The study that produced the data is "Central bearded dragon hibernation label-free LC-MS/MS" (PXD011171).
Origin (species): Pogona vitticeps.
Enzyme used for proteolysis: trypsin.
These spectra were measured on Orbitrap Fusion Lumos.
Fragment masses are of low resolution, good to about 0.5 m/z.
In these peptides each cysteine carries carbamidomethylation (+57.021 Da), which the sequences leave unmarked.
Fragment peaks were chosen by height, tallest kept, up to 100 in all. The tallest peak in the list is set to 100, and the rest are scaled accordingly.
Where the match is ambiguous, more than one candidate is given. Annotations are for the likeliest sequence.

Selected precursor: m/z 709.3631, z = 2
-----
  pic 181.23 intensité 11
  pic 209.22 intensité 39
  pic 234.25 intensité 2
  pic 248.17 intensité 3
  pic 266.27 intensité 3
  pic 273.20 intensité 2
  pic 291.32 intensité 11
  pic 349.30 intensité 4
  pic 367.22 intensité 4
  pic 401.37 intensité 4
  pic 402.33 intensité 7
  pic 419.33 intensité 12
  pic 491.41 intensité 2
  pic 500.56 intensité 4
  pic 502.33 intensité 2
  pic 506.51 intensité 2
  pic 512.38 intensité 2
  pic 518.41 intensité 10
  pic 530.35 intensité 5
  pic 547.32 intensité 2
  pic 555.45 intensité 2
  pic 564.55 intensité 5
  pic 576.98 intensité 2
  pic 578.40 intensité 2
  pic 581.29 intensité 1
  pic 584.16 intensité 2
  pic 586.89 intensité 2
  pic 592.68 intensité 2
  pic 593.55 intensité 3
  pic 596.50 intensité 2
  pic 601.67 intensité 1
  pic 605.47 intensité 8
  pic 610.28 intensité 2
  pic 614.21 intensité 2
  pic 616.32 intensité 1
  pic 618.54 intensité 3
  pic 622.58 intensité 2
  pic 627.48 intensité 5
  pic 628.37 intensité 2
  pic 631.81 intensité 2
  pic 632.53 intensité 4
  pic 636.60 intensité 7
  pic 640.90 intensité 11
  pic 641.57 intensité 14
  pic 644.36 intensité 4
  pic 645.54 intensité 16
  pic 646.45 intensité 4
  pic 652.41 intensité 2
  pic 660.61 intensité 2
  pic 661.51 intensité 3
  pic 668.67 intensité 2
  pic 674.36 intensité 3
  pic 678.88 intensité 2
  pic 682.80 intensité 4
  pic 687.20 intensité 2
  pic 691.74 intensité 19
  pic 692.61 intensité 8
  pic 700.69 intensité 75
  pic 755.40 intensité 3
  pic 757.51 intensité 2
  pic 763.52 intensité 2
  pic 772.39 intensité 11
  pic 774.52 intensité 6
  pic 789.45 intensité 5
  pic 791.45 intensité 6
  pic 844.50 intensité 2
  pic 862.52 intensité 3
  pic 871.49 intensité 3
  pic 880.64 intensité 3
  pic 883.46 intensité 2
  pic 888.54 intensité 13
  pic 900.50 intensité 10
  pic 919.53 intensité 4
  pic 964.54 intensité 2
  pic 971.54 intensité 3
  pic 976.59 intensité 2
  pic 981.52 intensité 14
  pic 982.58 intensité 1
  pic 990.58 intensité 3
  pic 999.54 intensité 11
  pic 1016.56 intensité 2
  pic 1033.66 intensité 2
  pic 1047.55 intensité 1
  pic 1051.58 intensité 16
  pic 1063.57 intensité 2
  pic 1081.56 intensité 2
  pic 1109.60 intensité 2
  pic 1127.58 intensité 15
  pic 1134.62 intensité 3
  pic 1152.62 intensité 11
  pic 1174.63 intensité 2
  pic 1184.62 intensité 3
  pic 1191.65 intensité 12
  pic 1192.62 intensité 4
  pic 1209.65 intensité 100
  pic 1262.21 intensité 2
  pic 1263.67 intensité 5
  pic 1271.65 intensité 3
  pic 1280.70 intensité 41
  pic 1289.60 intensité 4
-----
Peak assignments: 234.25 (y2) | 291.32 (y3) | 419.33 (y4) | 518.41 (y5) | 774.52 (y7) | 888.54 (y8) | 1051.58 (y9) | 1152.62 (y10) | 1209.65 (y11) | 605.47 (y11++) | 1280.70 (y12) | 640.90 (y12++) | 209.22 (b2) | 266.27 (b3) | 367.22 (b4) | 530.35 (b5) | 644.36 (b6) | 772.39 (b7) | 900.50 (b8) | 999.54 (b9) | 1127.58 (b10) | 1184.62 (b11) | 1271.65 (b12) | 402.33 (y4-NH3) | 757.51 (y7-NH3) | 871.49 (y8-NH3) | 1134.62 (y10-H2O) | 1191.65 (y11-H2O) | 1263.67 (y12-NH3) | 248.17 (b3-H2O) | 349.30 (b4-H2O) | 512.38 (b5-H2O) | 755.40 (b7-NH3) | 883.46 (b8-NH3) | 981.52 (b9-H2O) | 1109.60 (b10-H2O) | 181.23 (a2) | 971.54 (a9) | 700.69 (prec-H2O++)
Plausible peptides:
* HAGTYNQKVQGSK | firm, 99%
Modifications: none | Elemental formula: C60H96N20O20 | Theoretical neutral mass: 1416.7110 Da | Explained intensity: 71% | Bonds covered: 12 of 12 | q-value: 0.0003 | Protein: Tubulin polymerization-promoting protein (TPPP, A0A6J0VEI4) | Location: 206-218 | Order not shown by the fragments: none